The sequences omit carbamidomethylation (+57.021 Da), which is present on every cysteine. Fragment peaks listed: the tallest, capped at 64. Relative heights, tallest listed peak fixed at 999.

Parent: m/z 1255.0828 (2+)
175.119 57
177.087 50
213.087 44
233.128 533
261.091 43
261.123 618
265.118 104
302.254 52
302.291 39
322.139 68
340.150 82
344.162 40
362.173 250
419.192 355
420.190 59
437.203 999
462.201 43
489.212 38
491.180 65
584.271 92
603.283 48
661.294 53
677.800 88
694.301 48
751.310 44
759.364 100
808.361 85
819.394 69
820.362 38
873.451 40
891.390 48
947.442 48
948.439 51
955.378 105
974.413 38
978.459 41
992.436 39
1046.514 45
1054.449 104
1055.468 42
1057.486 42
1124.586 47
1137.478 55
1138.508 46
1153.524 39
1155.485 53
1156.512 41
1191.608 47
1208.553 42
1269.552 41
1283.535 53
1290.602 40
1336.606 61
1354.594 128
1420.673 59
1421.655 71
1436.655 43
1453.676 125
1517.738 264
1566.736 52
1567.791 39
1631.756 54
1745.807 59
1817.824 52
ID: LAMCAFGGM(ox)VTQAVLTNSGFPYTG
How sure: high, 98%
Close rivals: none
Chemical formula: C110H169N27O34S3 | Precursor error: +0.9 ppm | Share of listed intensity explained: 65% | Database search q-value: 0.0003 | Protein match: Light harvesting complex protein (LHCP34, D7FWB9) | Location: 188-211 | Organism: Ectocarpus siliculosus | Neutral mass: 2508.151 Da
Fragment annotation: [(437.203, "y4"), (261.123, "internal PY"), (233.128, "internal PY-CO"), (419.192, "y4-H2O"), (362.173, "internal PYT"), (1354.594, "b13"), (1453.676, "b14"), (955.378, "b9"), (1054.449, "b10"), (265.118, "internal YT"), (584.271, "y5"), (808.361, "b8"), (340.150, "y3"), (322.139, "y3-H2O"), (1336.606, "b13-H2O"), (1137.478, "b11-H2O"), (1155.485, "b11"), (1283.535, "b12"), (1566.736, "b15"), (177.087, "y2"), (694.301, "b6"), (1436.655, "b14-NH3"), (344.162, "internal PYT-H2O"), (1290.602, "b13-CH4SO")]

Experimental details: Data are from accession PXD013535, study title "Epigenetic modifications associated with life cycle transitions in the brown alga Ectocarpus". Source organism: Ectocarpus siliculosus. Sample details: strain: Ec32; material: histones from isolated nuclei; extract: acid-extracted histones, SDS-PAGE gel band, protease digest. Digestion: trypsin. The spectra come from Q Exactive HF-X, and fragmentation was by HCD.